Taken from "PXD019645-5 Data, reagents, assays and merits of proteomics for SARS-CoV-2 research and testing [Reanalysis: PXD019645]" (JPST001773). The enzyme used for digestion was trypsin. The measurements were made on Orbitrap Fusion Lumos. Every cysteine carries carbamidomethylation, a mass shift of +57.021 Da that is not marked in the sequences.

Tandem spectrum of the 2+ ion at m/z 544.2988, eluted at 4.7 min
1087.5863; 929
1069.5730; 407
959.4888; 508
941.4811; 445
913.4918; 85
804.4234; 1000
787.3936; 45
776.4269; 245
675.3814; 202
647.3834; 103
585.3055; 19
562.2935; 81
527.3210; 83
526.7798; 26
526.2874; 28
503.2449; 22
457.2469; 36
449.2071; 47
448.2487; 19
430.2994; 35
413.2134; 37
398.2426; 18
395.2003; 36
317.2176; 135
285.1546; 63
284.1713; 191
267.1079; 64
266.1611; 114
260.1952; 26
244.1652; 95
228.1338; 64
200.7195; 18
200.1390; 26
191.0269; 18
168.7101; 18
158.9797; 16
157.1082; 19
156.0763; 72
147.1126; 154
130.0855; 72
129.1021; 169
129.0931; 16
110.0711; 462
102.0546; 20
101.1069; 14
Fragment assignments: 101.1069 imm(K), 102.0546 imm(E), 110.0711 imm(H), 129.1021 y1-H2O, 130.0855 y1-NH3, 147.1126 y1, 266.1611 y2-H2O, 267.1079 int EH, 284.1713 y2, 395.2003 y3-H2O, 413.2134 y3, 562.2935 b4, 647.3834 a5, 675.3814 b5, 776.4269 a6, 787.3936 b6-NH3, 804.4234 b6, 913.4918 a7, 941.4811 b7, 1087.5863 precursor
First choice: RYELLEHK
Estimated probability: 99%
Bonds covered: 4 of 7; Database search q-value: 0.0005; Observed mass: 1086.583 Da; Residues the ladder does not order: R1-L4